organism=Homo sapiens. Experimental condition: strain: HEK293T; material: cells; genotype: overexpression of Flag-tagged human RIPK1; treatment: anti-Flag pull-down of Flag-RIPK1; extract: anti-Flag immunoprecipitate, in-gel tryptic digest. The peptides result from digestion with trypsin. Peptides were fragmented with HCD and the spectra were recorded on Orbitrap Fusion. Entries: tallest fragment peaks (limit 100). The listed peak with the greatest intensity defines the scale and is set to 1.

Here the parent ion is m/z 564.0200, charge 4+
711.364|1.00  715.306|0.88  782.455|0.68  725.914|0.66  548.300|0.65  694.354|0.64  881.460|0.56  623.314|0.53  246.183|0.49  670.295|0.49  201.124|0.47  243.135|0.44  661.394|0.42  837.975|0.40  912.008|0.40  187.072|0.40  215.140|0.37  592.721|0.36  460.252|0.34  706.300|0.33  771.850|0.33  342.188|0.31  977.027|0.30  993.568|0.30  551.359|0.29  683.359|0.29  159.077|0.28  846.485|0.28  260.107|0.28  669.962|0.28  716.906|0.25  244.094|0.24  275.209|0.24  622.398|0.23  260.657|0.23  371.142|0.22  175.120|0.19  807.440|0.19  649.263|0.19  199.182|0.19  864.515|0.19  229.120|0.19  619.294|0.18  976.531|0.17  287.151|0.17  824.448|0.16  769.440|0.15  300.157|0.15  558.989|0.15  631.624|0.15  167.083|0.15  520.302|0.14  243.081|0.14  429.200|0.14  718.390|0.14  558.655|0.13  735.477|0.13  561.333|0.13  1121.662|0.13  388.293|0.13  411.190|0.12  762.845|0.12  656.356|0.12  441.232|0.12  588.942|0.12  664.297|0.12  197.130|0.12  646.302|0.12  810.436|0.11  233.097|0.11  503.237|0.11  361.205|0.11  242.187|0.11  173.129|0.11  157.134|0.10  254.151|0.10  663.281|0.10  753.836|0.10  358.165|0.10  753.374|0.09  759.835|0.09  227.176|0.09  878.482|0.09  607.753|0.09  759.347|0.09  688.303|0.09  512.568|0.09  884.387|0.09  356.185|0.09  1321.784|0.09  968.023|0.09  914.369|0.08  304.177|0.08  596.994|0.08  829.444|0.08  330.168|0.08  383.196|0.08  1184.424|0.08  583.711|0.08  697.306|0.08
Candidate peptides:
- FRPFYLSQLEESVEEDVK with a potassium ion in place of a proton (+37.956 Da) (unlocalised), 0.40
Annotation: 246.183 (y2), 361.205 (y3), 619.294 (y5), 715.306 (y12 2+), 771.850 (y13 2+), 304.177 (b2), 548.300 (b4), 711.364 (b5), 356.185 (b5 2+), 824.448 (b6), 663.281 (y11-NH3 2+), 706.300 (y12-H2O 2+), 762.845 (y13-H2O 2+), 287.151 (b2-NH3), 759.347 (b12-H2O 2+), 759.835 (b12-NH3 2+), 520.302 (a4)